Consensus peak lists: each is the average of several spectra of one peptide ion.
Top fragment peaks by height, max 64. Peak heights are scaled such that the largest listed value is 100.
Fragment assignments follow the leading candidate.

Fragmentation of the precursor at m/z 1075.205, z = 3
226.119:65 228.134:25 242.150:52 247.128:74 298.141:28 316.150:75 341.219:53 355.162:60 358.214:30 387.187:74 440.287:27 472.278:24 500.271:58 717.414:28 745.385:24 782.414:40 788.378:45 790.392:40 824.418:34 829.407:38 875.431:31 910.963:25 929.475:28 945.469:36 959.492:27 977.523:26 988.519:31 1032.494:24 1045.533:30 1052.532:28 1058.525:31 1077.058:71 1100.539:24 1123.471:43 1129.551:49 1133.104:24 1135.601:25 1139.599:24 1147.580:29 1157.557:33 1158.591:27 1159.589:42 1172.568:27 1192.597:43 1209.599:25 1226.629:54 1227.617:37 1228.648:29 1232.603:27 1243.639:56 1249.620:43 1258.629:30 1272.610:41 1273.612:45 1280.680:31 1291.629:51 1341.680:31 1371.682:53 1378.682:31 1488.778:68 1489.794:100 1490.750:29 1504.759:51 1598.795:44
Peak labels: 247.128 = y(2) +VE, 717.414 = y(6), 1504.759 = y(13), 316.150 = b(3) +LSD, 500.271 = b(5) +IA, 1045.533 = b(10), 1158.591 = b(11) +L, 959.492 = y(17)-NH3 2+, 298.141 = b(3)-H2O, 472.278 = a(5)
Top candidate: LSDIAPTM(ox)LSLMGMEIPQEM(ox)TGKPLFIVE
Match probability: 30%
Alternative assignments: LSDIAPTMLSLM(ox)GMEIPQEM(ox)TGKPLFIVE (15%); LSDIAPTMLSLMGM(ox)EIPQEM(ox)TGKPLFIVE (15%); LSDIAPTM(ox)LSLMGM(ox)EIPQEMTGKPLFIVE (10%); something unlisted (30%)
Localization is not certain.

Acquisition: The sample was prepared from Escherichia coli. Fragmentation was done with HCD.